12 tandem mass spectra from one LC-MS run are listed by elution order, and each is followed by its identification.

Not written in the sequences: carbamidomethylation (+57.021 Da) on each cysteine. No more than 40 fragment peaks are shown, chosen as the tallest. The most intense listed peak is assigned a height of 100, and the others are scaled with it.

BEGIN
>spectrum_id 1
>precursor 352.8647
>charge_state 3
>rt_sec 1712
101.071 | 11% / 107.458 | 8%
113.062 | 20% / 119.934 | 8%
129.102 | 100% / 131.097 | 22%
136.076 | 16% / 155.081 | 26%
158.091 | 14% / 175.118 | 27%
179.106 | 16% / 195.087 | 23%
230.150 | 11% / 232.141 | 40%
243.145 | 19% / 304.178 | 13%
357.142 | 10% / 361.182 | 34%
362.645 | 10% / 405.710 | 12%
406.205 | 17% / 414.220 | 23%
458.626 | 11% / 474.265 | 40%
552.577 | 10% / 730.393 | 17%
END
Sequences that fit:
#1 TKPGAQLEGR | almost certain
Mass error: -0.1 ppm; Taxon: Physcomitrium patens
Interpreted peaks: 474.265 -> y4; 232.141 -> y2; 361.182 -> y3; 175.118 -> y1; 414.220 -> y8++; 730.393 -> y7; 158.091 -> y1-NH3; 405.710 -> y8-NH3++; 101.071 -> imm Q; 230.150 -> b2

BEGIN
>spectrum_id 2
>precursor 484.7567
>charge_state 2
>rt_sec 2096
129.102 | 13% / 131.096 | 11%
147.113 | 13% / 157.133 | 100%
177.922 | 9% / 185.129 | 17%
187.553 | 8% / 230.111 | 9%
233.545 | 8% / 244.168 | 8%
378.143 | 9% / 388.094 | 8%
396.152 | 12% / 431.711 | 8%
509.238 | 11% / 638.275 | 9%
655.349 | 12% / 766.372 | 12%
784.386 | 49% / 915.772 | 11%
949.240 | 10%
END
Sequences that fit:
#1 AIEEHIEK | highly likely
Mass error: +1.4 ppm
Interpreted peaks: 157.133 -> a2; 784.386 -> y6; 185.129 -> b2; 147.113 -> y1; 129.102 -> y1-H2O; 766.372 -> y6-H2O; 655.349 -> y5; 396.152 -> internal EEH; 509.238 -> internal IEEH; 378.143 -> internal EEH-H2O

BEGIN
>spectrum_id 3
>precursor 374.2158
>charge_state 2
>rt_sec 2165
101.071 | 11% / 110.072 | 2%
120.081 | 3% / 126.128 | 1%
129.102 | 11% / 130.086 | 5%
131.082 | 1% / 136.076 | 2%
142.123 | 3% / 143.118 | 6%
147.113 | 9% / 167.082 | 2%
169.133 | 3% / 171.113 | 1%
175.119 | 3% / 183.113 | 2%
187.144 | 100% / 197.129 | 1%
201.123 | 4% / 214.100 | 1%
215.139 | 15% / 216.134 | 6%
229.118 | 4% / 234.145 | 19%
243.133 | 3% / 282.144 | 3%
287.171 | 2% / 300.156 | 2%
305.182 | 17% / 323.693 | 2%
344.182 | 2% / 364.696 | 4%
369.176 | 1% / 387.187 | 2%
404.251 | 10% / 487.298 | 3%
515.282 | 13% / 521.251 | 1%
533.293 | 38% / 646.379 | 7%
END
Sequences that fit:
#1 TLEVASK | almost certain
Mass error: -0.5 ppm
Interpreted peaks: 187.144 -> a2; 533.293 -> y5; 234.145 -> y2; 305.182 -> y3; 215.139 -> b2; 515.282 -> y5-H2O; 129.102 -> y1-H2O; 404.251 -> y4; 147.113 -> y1; 646.379 -> y6; 143.118 -> internal VA-CO; 216.134 -> y2-H2O; 130.086 -> y1-NH3; 229.118 -> internal EV; 201.123 -> internal EV-CO; 282.144 -> internal EVA-H2O; 243.133 -> internal LE; 323.693 -> y6++; 300.156 -> internal EVA; 344.182 -> b3; 387.187 -> internal EVAS; 287.171 -> y3-H2O; 197.129 -> b2-H2O; 171.113 -> internal VA

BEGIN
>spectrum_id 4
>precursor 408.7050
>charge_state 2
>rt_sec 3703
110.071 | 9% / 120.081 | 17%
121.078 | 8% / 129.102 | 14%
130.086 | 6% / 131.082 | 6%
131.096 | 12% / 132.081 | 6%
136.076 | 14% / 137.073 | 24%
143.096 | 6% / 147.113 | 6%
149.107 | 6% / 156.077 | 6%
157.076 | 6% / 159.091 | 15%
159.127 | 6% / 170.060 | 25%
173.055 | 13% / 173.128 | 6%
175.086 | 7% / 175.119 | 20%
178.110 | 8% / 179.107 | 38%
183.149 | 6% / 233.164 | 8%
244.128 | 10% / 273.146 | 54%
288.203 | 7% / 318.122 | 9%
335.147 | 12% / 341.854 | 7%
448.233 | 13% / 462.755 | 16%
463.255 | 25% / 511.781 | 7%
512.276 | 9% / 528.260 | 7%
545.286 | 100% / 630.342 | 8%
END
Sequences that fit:
#1 DGVPICR | almost certain
Mass error: -0.6 ppm
Interpreted peaks: 545.286 -> y4; 273.146 -> y4++; 175.119 -> y1; 448.233 -> y3; 173.055 -> b2; 335.147 -> y2; 244.128 -> a3; 318.122 -> y2-NH3; 528.260 -> y4-NH3

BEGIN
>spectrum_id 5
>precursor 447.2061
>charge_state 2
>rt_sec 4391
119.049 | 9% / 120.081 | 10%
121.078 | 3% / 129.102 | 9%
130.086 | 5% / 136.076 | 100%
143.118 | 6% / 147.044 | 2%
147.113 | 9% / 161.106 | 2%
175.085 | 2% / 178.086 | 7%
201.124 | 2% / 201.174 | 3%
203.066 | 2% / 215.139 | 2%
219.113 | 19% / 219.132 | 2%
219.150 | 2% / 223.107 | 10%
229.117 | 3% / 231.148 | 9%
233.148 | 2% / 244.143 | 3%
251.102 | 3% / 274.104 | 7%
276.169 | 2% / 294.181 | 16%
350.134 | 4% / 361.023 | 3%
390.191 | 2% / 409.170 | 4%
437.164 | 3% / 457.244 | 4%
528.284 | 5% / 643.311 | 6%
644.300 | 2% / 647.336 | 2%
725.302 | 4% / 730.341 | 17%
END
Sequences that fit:
#1 YSDAYFK | almost certain
Mass error: +1.1 ppm
Interpreted peaks: 136.076 -> imm Y; 730.341 -> y6; 294.181 -> y2; 120.081 -> imm F; 223.107 -> a2; 129.102 -> y1-H2O; 147.113 -> y1; 274.104 -> internal SDA; 643.311 -> y5; 528.284 -> y4; 130.086 -> y1-NH3; 457.244 -> y3; 350.134 -> internal DAY; 409.170 -> a4; 437.164 -> b4; 251.102 -> b2; 203.066 -> internal SD; 276.169 -> y2-H2O

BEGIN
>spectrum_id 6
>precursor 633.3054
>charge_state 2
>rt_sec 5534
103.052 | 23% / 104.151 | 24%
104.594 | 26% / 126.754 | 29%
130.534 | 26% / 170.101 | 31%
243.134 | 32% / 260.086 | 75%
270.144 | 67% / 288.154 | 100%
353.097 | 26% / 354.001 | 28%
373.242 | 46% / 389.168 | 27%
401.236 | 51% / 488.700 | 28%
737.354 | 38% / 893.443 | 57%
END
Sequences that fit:
#1 SDGLGVSTCIEK | highly likely
Mass error: -0.5 ppm; Taxon: Physcomitrium patens
Interpreted peaks: 288.154 -> internal VST; 260.086 -> b3; 270.144 -> internal VST-H2O; 893.443 -> y8; 737.354 -> y6

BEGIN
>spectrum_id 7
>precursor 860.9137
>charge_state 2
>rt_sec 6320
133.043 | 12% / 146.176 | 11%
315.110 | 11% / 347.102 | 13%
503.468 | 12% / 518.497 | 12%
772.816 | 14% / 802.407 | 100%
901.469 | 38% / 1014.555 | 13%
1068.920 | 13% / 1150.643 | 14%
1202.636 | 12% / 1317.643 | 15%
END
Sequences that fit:
#1 ATCADSTIVPGEGLSSR | highly likely
Mass error: +1.8 ppm; Taxon: Physcomitrium patens
Interpreted peaks: 802.407 -> y8; 901.469 -> y9; 1014.555 -> y10; 347.102 -> internal CAD; 1202.636 -> y12; 133.043 -> imm C(cam); 315.110 -> b3-H2O

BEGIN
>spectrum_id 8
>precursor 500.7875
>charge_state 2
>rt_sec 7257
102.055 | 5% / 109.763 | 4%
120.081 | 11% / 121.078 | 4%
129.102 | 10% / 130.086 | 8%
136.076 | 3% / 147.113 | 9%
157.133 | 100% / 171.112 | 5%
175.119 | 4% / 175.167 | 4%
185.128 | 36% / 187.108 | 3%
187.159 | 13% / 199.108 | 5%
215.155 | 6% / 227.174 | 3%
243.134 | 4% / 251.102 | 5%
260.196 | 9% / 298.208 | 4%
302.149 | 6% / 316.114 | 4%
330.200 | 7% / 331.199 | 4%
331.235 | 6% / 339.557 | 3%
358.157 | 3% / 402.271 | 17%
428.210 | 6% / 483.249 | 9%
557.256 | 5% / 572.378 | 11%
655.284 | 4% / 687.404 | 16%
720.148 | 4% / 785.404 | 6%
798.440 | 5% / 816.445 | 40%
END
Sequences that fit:
#1 ALEDAVAALK | almost certain
Mass error: +0.4 ppm
Interpreted peaks: 157.133 -> a2; 816.445 -> y8; 185.128 -> b2; 402.271 -> y4; 687.404 -> y7; 572.378 -> y6; 129.102 -> y1-H2O; 260.196 -> y2; 147.113 -> y1; 130.086 -> y1-NH3; 331.235 -> y3; 171.112 -> internal AV; 798.440 -> y8-H2O; 102.055 -> imm E; 316.114 -> internal EDA; 243.134 -> internal LE

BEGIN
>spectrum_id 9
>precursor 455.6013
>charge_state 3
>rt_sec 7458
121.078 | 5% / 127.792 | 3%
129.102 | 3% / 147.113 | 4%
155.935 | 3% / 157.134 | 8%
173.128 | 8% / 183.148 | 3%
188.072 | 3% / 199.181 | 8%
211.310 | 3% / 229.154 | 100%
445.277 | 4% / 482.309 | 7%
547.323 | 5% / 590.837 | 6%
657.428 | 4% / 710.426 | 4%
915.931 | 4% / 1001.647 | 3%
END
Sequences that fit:
#1 IASGLEHLVGAGLK | highly likely
Mass error: -0.2 ppm
Interpreted peaks: 157.134 -> a2; 590.837 -> y12++; 547.323 -> y11++; 147.113 -> y1; 657.428 -> y7; 445.277 -> y5; 129.102 -> y1-H2O

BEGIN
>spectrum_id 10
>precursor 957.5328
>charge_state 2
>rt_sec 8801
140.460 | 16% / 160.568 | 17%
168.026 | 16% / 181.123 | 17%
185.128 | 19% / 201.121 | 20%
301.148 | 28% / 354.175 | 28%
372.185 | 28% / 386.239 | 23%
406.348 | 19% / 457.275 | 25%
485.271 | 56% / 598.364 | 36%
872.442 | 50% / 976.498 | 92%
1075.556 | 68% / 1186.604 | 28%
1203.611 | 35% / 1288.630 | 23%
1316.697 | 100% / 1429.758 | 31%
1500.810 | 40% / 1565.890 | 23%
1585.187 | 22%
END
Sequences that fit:
#1 LSGGVAIIQVGAQTETELK | highly likely
Mass error: +2.1 ppm
Interpreted peaks: 1316.697 -> y12; 976.498 -> y9; 1075.556 -> y10; 485.271 -> b6; 1500.810 -> y14; 598.364 -> b7; 1203.611 -> y11; 1429.758 -> y13; 1186.604 -> y11-NH3; 301.148 -> internal AQT; 457.275 -> a6; 201.121 -> b2; 185.128 -> internal AI

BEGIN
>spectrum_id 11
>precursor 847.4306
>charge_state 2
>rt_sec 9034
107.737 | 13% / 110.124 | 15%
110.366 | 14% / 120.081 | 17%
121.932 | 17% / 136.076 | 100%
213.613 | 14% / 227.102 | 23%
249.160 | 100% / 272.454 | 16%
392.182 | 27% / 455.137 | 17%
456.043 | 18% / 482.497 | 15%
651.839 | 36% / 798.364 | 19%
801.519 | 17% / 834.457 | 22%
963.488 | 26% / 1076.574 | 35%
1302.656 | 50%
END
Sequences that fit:
#1 YIDPELEVDSLSSVK | highly likely
Mass error: +0.5 ppm; Taxon: Physcomitrium patens
Interpreted peaks: 249.160 -> a2; 136.076 -> imm Y; 1302.656 -> y12; 651.839 -> y12++; 1076.574 -> y10; 392.182 -> b3; 963.488 -> y9; 227.102 -> internal PE; 834.457 -> y8

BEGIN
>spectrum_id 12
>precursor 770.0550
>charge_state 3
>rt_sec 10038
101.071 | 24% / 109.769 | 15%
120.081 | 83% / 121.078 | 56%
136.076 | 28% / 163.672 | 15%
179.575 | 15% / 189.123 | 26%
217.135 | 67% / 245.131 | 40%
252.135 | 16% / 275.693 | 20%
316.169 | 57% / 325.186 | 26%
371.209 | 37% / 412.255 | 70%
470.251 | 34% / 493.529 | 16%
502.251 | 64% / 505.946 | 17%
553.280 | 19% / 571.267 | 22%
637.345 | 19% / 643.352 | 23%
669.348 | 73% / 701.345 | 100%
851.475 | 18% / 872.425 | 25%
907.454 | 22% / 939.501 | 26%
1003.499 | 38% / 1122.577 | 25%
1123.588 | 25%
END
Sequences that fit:
#1 MLAVVEYTPPGFPSM(ox)LM(ox)PPAK | highly likely
Mass error: +3.4 ppm
Interpreted peaks: 701.345 -> y13++; 120.081 -> imm F; 669.348 -> y13-CH4SO++; 412.255 -> y4; 217.135 -> a2; 502.251 -> y9++; 316.169 -> b3; 245.131 -> b2; 1003.499 -> y9; 470.251 -> y9-CH4SO++; 136.076 -> imm Y; 939.501 -> y9-CH4SO; 643.352 -> b6; 907.454 -> b8; 252.135 -> internal PPG

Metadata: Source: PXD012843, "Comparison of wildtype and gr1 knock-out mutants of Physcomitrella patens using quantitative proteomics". The sample comes from Physcomitrium patens. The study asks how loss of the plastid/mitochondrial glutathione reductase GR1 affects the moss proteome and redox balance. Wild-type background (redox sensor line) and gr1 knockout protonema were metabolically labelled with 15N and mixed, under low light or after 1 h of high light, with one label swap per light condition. The sample: material: protonema; treatment: low light; mixed genotypes: wild type background (plastid roGFP2 sensor line) and gr1 knockout. Digest: trypsin. The instrument was Q Exactive, and the fragmentation method was HCD.